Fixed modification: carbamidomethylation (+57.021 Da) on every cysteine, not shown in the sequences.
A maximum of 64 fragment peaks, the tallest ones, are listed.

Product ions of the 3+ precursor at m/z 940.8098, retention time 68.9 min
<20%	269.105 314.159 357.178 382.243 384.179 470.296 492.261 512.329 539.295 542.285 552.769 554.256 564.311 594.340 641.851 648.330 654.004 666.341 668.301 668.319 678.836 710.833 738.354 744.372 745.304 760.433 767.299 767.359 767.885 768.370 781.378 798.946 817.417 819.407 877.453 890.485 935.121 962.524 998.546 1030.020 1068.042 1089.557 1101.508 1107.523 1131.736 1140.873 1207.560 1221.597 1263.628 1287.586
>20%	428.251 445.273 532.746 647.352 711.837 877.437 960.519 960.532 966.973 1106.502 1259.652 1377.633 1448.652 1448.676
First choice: GIVHMQGYGYVGDAIAVEAELMAQVAK
Posterior probability: 0.90
Formula: C125H198N32O38S2 | Theoretical neutral mass: 2819.3986 Da | Matched intensity: 37% | Cleavages seen: 10 of 26
Peak identities: b13 at 1377.633 | y12 at 1259.652 | b14 at 1448.652 | y4 at 445.273 | y6 at 647.352 | y4-NH3 at 428.251 | y9 at 960.519 | b10 at 1106.502 | b6-H2O at 648.330 | b6 at 666.341 | y10 at 1089.557 | y7 at 760.433 | internal GDAI at 357.178 | b15^2 at 781.378 | parent-NH3^3 at 935.121

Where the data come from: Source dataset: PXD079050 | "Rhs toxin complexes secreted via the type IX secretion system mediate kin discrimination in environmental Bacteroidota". Sample from Chryseobacterium nematophagum. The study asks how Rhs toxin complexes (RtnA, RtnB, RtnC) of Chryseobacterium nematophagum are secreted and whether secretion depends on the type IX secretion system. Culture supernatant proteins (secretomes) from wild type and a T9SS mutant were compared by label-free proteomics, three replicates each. Conditions of this sample: material: culture supernatant (secreted proteins); time: overnight culture; extract: TCA precipitation. Digestion protease: trypsin. MS instrument: timsTOF HT.